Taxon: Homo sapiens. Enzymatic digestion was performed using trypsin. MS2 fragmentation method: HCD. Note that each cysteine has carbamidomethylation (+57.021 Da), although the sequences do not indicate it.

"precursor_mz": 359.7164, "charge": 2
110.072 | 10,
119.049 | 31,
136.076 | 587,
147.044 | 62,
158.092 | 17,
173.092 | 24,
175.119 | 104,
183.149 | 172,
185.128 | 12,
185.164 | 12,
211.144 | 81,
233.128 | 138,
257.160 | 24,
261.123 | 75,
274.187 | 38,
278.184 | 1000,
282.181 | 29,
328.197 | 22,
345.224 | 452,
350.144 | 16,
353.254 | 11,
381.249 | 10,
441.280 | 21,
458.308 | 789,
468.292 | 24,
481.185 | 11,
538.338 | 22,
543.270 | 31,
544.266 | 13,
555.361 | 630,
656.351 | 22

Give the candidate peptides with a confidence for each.
YPLAVR
Confidence in the match: very strong
Other contenders: none found

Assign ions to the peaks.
{"136.076": "Y immonium", "158.092": "y1-NH3", "175.119": "y1", "183.149": "PL-CO internal", "185.128": "LA internal", "211.144": "PL internal", "233.128": "a2", "257.160": "y2-NH3", "261.123": "b2", "274.187": "y2", "278.184": "y5++", "282.181": "PLA internal", "328.197": "y3-NH3", "345.224": "y3", "381.249": "PLAV internal", "441.280": "y4-NH3", "458.308": "y4", "538.338": "y5-NH3", "555.361": "y5"}

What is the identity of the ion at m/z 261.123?
The peak at m/z 261.123 belongs to b2, i.e. the first 2 residues (YP), charge 1+.

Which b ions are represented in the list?
b2.

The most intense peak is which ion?
The ion observed at m/z 278.184 is y5++. It represents the last 5 residues (PLAVR), charge 2+.